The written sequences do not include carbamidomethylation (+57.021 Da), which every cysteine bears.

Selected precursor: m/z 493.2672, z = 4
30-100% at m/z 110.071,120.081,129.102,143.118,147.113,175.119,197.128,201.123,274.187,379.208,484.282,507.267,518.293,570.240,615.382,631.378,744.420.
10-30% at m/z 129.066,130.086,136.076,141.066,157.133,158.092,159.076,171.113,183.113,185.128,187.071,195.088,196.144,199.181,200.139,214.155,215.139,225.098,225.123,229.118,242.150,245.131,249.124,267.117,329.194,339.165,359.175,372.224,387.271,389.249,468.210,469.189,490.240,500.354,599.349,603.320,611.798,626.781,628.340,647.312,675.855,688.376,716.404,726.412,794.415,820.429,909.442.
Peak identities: 175.119 = y1, 379.208 = y3, 507.267 = y4, 820.429 = y7, 171.113 = b2, 794.415 = b9, 909.442 = b10, 675.855 = b14(2+), 158.092 = y1-NH3, 490.240 = y4-NH3, 603.320 = y5-NH3, 143.118 = a2, 200.139 = a3, 110.071 = immonium H, 120.081 = immonium F
Match: GLGHTGGTIDKLEAIQGFR
Probability: 90%
Precursor error: +0.8 ppm
Explained intensity: 31%
Observed mass: 1969.040 Da

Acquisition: The peptides come from proteins digested with trypsin. The spectra come from Orbitrap Exploris 480, and fragmentation was by HCD.